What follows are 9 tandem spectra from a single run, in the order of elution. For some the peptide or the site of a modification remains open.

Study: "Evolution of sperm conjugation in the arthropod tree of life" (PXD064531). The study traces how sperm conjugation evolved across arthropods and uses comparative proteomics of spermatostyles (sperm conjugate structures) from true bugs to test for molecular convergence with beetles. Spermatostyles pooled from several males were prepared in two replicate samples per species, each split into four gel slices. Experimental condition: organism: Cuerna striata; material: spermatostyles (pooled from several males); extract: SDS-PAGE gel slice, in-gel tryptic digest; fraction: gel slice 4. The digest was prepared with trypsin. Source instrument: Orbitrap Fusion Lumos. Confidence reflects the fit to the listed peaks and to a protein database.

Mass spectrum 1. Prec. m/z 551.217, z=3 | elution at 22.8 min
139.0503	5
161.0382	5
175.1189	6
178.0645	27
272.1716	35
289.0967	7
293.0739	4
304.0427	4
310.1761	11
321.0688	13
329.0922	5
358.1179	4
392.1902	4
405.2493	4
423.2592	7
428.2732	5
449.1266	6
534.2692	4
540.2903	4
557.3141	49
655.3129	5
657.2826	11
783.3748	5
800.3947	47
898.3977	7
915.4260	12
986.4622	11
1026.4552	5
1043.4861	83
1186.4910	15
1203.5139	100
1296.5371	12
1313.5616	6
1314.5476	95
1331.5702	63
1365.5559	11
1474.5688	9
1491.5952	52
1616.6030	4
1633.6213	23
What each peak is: 175.1189: y_1, 272.1716: y_2, 428.2732: y_3, 557.3141: y_4, 800.3947: y_6, 915.4260: y_7, 986.4622: y_8, 1043.4861: y_9, 1203.5139: y_10, 1331.5702: y_11, 1491.5952: y_12, 321.0688: b_2, 449.1266: b_3, 540.2903: y_4-NH3, 655.3129: y_5-NH3, 783.3748: y_6-NH3, 392.1902: y_6-NH3^2, 898.3977: y_7-NH3, 1026.4552: y_9-NH3, 1186.4910: y_10-NH3, 1313.5616: y_11-H2O, 1314.5476: y_11-NH3, 657.2826: y_11-H2O^2, 1474.5688: y_12-NH3, 293.0739: a_2, 289.0967: internal-C(+57.02)Q
Proposed peptide: C(+57.02)C(+57.02)QC(+57.02)GADQDERPR
Probability correct: 75%

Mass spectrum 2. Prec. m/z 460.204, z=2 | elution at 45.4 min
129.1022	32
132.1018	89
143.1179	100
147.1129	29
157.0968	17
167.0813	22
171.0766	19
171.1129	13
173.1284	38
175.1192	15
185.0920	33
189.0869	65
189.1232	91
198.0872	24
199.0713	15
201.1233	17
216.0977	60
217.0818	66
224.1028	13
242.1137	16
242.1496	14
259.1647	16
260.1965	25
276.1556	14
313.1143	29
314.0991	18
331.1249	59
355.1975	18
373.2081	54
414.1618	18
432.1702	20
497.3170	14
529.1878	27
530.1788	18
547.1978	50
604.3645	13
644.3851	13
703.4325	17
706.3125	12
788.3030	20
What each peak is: 147.1129: y_1, 373.2081: y_3, 216.0977: b_2, 432.1702: b_4, 547.1978: b_5, 129.1022: y_1-H2O, 355.1975: y_3-H2O, 198.0872: b_2-H2O, 414.1618: b_4-H2O, 529.1878: b_5-H2O
Proposed peptide: (+57.02)-ASSEDEPK
Probability correct: 30%

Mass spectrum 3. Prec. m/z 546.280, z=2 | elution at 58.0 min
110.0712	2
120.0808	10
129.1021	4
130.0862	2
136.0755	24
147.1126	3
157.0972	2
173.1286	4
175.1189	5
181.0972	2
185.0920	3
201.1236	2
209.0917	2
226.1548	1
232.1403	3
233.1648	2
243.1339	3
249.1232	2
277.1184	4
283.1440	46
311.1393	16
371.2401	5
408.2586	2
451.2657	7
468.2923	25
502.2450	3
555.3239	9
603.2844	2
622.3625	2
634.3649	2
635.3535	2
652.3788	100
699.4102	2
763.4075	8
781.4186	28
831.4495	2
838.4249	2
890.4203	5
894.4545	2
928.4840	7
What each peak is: 175.1189: y_1, 371.2401: y_3, 468.2923: y_4, 555.3239: y_5, 652.3788: y_6, 781.4186: y_7, 928.4840: y_8, 311.1393: b_2, 451.2657: y_4-NH3, 634.3649: y_6-H2O, 635.3535: y_6-NH3, 763.4075: y_7-H2O, 283.1440: a_2, 157.0972: internal-PS-CO, 185.0920: internal-PS, 249.1232: internal-FE-CO, 277.1184: internal-FE, 120.0808: Imm-F, 136.0755: Imm-Y
Proposed peptide: YFEPSPPVR
Probability correct: 99%
Modifications: none; Elemental formula: C52H74N12O14; Matched intensity: 86%; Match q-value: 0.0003

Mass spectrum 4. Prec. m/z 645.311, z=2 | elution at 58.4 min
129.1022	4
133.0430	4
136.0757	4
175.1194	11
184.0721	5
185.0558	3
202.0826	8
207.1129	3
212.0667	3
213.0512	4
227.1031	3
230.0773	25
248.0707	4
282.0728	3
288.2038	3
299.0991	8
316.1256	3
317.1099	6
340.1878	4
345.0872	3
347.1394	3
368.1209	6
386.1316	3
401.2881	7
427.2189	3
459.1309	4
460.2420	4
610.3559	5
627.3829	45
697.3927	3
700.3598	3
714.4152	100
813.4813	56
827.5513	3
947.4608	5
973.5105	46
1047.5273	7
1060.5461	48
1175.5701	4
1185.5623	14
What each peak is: 175.1194: y_1, 288.2038: y_2, 401.2881: y_3, 627.3829: y_5, 714.4152: y_6, 813.4813: y_7, 973.5105: y_8, 1060.5461: y_9, 1175.5701: y_10, 230.0773: b_2, 317.1099: b_3, 610.3559: y_5-NH3, 697.3927: y_6-NH3, 212.0667: b_2-H2O, 213.0512: b_2-NH3, 299.0991: b_3-H2O, 459.1309: b_4-H2O, 202.0826: a_2, 227.1031: internal-PE, 248.0707: internal-SC(+57.02), 340.1878: internal-PEL, 347.1394: internal-SC(+57.02)V, 427.2189: internal-SPEL, 133.0430: Imm-C(cam)
Proposed peptide: NDSC(+57.02)VSPELLR
Probability correct: 99%
Modifications: carbamidomethylation on C4; Elemental formula: C52H88N16O20S; Matched intensity: 84%; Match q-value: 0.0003

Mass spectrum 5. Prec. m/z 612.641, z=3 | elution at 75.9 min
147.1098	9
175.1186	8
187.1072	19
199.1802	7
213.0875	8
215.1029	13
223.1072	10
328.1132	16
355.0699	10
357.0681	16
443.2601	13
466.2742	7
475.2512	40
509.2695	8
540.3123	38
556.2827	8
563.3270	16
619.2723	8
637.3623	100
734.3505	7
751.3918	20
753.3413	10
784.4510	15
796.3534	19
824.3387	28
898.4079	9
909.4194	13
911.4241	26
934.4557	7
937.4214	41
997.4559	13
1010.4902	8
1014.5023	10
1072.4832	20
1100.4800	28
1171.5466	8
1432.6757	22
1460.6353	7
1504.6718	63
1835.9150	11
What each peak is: 443.2601: y_5, 540.3123: y_6, 637.3623: y_7, 824.3387: b_9, 937.4214: b_10, 1100.4800: b_11, 1072.4832: a_11, 1835.9150: precursor
Proposed peptide: DATGADATVIYVPPPGAAK + a sodium ion in place of a proton (+21.982 Da) (site open)
Probability correct: 40%

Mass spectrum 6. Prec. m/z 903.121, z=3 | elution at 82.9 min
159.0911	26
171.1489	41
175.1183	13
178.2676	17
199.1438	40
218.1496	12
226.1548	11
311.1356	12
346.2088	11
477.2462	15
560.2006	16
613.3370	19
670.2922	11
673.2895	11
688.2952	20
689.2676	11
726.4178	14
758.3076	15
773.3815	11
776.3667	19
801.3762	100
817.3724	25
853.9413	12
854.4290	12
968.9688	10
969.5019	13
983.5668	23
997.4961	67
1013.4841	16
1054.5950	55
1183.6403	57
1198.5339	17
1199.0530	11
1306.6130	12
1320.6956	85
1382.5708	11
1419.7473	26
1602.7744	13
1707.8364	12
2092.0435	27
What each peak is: 175.1183: y_1, 613.3370: y_5, 726.4178: y_6, 983.5668: y_9, 1054.5950: y_10, 1183.6403: y_11, 1320.6956: y_12, 1419.7473: y_13, 853.9413: y_16^2, 2092.0435: y_20, 199.1438: b_2, 171.1489: a_2
Proposed peptide: VVLSGC(+57.02)GVNDGTEVHEASAVLSHITR
Probability correct: 90%
Modifications: carbamidomethylation on C6; Elemental formula: C113H187N35O40S; Matched intensity: 43%; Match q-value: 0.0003

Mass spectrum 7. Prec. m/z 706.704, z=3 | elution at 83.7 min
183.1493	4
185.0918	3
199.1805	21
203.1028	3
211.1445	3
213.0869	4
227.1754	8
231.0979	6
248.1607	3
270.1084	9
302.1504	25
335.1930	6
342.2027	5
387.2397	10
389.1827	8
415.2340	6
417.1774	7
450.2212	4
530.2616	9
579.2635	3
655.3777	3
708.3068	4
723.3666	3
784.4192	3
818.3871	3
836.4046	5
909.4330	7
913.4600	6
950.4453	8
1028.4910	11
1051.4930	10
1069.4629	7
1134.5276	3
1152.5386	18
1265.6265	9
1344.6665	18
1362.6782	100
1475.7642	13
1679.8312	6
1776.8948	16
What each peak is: 248.1607: y_2, 335.1930: y_3, 450.2212: y_4, 579.2635: y_5, 708.3068: y_6, 836.4046: y_7, 950.4453: y_8, 1051.4930: y_9, 1152.5386: y_10, 1265.6265: y_11, 1362.6782: y_12, 1475.7642: y_13, 1776.8948: y_16, 227.1754: b_2, 342.2027: b_3, 818.3871: y_7-H2O, 1134.5276: y_10-H2O, 1344.6665: y_12-H2O, 199.1805: a_2, 183.1493: internal-LP-CO, 185.0918: internal-DP-CO, 203.1028: internal-TT, 211.1445: internal-LP, 213.0869: internal-DP, 270.1084: internal-DPG, 302.1504: internal-PGF, 415.2340: internal-PGFL, 417.1774: internal-DPGF, 655.3777: internal-PLTTNK
Proposed peptide: ILDPGFLPLTTNKEEN(+0.98)STK
Probability correct: 99%
Modifications: deamidation on N16; Elemental formula: C94H152N22O33; Matched intensity: 81%; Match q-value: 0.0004

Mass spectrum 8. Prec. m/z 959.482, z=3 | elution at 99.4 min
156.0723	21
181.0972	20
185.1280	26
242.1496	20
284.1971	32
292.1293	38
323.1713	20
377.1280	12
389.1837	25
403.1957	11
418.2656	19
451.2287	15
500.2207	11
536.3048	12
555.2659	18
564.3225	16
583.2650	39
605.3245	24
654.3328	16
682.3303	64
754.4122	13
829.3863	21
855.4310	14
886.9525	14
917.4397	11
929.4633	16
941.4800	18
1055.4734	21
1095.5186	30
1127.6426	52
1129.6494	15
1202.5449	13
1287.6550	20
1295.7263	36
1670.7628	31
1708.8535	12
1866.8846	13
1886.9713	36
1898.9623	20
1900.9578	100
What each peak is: no assignments
Proposed peptide: unidentified

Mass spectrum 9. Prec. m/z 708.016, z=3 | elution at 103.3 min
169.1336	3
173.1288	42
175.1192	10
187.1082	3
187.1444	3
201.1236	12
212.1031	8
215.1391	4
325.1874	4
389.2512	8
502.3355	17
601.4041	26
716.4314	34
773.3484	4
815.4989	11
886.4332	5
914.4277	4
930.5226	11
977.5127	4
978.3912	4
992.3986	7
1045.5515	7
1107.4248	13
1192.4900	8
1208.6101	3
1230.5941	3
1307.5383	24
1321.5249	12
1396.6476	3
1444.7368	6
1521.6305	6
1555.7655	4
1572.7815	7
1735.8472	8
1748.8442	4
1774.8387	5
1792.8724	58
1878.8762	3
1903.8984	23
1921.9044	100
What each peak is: no assignments
Proposed peptide: none found